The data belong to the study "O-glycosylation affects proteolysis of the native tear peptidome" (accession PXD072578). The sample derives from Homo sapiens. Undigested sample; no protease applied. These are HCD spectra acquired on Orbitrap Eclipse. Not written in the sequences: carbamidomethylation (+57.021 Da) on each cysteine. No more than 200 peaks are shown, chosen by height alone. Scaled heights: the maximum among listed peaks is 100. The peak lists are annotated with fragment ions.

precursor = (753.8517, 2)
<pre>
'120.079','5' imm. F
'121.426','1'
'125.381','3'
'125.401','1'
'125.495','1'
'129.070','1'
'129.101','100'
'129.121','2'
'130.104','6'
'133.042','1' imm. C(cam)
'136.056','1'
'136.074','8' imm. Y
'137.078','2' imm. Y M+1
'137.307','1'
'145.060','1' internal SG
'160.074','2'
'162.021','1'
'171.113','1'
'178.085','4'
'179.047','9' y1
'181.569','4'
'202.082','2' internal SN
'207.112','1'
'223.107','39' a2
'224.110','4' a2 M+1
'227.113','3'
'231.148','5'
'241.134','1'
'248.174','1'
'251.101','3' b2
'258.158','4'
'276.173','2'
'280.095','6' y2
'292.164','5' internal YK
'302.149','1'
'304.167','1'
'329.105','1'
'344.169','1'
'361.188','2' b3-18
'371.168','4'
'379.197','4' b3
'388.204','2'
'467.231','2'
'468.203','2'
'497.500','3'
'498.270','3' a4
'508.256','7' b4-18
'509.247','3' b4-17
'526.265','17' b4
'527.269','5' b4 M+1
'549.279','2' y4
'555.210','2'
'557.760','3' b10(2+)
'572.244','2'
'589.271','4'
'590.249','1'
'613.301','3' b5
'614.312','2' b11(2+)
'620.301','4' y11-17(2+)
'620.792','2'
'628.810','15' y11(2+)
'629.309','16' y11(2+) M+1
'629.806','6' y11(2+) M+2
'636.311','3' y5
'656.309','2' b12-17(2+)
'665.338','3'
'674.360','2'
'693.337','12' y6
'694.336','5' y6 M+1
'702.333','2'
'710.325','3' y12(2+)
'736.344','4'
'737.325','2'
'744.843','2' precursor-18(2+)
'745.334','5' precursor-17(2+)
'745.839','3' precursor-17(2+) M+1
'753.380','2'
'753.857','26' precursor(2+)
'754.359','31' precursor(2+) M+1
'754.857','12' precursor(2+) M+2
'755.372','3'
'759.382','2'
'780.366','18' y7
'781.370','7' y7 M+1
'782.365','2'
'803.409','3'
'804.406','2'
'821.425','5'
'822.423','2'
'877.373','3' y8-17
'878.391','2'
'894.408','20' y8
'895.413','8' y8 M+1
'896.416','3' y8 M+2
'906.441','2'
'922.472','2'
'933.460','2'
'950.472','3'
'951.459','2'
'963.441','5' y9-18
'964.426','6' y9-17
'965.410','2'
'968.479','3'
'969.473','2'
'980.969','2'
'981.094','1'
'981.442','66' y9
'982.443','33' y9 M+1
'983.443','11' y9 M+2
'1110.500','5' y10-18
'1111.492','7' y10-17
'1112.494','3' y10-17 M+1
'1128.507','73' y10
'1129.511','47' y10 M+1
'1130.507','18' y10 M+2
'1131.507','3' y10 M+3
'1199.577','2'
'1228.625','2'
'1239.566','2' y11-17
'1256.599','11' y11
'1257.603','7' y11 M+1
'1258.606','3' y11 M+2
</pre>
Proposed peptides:
- SYKFSNSGSRITC (99%)
Matched intensity: 73%; Cleavages seen: 12 of 12; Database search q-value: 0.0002; Species: Homo sapiens; Order not shown by the fragments: none